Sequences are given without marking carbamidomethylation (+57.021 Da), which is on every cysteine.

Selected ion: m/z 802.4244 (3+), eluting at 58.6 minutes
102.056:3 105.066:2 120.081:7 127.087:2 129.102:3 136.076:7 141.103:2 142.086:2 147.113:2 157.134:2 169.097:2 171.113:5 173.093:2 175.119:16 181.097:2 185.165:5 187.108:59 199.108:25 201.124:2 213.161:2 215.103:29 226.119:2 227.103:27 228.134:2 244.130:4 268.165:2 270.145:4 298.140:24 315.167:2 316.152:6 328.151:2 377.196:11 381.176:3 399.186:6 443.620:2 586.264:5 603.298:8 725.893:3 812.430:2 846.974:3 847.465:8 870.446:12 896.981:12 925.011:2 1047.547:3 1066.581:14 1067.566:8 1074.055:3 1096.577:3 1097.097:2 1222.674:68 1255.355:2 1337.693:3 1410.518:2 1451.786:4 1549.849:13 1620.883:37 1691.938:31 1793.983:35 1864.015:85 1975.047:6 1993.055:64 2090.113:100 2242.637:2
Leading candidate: DVTPEATAAVIDRPVPGIPEAMR (confident)
PTMs: none
Elemental formula: C104H173N29O34S
Calculated mass: 2404.2420 Da
Precursor error: +3.9 ppm
Explained intensity: 85%
Protein match: Molybdopterin adenylyltransferase (HMPREF9195_00631, A0AA87TFW2)
Peak assignments: 175.119 -> y1+, 377.196 -> y3+, 603.298 -> y5+, 870.446 -> y8+, 1066.581 -> y10+, 1222.674 -> y11+, 1337.693 -> y12+, 725.893 -> y13++, 1549.849 -> y14+, 1620.883 -> y15+, 1691.938 -> y16+, 896.981 -> y17++, 1864.015 -> y18+, 1993.055 -> y19+, 2090.113 -> y20+, 215.103 -> b2+, 316.152 -> b3+, 586.264 -> y5-NH3+, 1975.047 -> y19-H2O+, 298.140 -> b3-H2O+, 187.108 -> a2+, 171.113 -> internal-AV, 173.093 -> internal-AT, 181.097 -> internal-TP-H2O, 185.165 -> internal-VI-CO, 199.108 -> internal-TP, 201.124 -> internal-VT, 213.161 -> internal-VI, 226.119 -> internal-ATA-H2O, 227.103 -> internal-PE, 244.130 -> internal-ATA, 268.165 -> internal-PGI, 315.167 -> internal-ATAA, 328.151 -> internal-TPE, 399.186 -> internal-TPEA, 102.056 -> imm E

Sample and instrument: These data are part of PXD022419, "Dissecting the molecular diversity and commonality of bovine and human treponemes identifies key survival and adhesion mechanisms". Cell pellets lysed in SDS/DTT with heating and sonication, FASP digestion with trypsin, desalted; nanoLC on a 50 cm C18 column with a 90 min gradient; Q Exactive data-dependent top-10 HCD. Sample conditions: material: cell pellet. Cleaved with trypsin. The instrument was Q Exactive.